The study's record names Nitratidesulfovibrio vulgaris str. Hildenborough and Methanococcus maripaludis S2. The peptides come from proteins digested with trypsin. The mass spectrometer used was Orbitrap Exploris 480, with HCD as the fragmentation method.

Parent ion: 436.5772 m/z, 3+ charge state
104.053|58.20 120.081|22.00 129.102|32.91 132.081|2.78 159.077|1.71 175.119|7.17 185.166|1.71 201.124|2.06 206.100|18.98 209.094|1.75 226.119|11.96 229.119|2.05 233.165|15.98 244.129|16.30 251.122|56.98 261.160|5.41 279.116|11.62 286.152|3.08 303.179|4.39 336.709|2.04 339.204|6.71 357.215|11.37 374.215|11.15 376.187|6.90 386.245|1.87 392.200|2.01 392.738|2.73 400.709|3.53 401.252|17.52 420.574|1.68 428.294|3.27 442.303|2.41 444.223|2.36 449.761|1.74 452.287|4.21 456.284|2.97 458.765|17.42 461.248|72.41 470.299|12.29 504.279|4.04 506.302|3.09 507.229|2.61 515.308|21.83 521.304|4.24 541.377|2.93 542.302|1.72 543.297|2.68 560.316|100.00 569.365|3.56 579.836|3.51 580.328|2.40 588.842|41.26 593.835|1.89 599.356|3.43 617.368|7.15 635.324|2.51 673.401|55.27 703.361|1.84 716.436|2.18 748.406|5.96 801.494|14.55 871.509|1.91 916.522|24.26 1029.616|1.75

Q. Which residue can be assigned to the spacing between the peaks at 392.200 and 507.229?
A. gap=115.029; residue=aspartate (D); residue mass=115.027

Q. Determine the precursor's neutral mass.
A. 1306.710 Da, obtained as 3 × (m/z − 1.00728).

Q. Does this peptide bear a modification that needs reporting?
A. No, none to report.

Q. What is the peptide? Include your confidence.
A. MFLDKIVSAQR
Confidence: 0.99

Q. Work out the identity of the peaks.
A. 104.053 Imm-M, 120.081 Imm-F, 159.077 int SA, 175.119 y1, 201.124 int LD-CO, 229.119 int LD, 233.165 int FL-CO, 244.129 int DK, 251.122 a2, 261.160 int FL, 279.116 b2, 286.152 y2-NH3, 303.179 y2, 357.215 int LDK, 374.215 y3, 376.187 int FLD, 392.200 b3, 392.738 y7-NH3(2+), 401.252 y7(2+), 444.223 y4-NH3, 449.761 y8-H2O(2+), 456.284 int DKIV, 458.765 y8(2+), 461.248 y4, 470.299 int LDKI, 504.279 int FLDK, 506.302 y9-H2O(2+), 507.229 b4, 515.308 y9(2+), 542.302 y5-H2O, 560.316 y5, 579.836 y10-H2O(2+), 580.328 y10-NH3(2+), 588.842 y10(2+), 635.324 b5, 673.401 y6, 748.406 b6, 801.494 y7, 916.522 y8, 1029.616 y9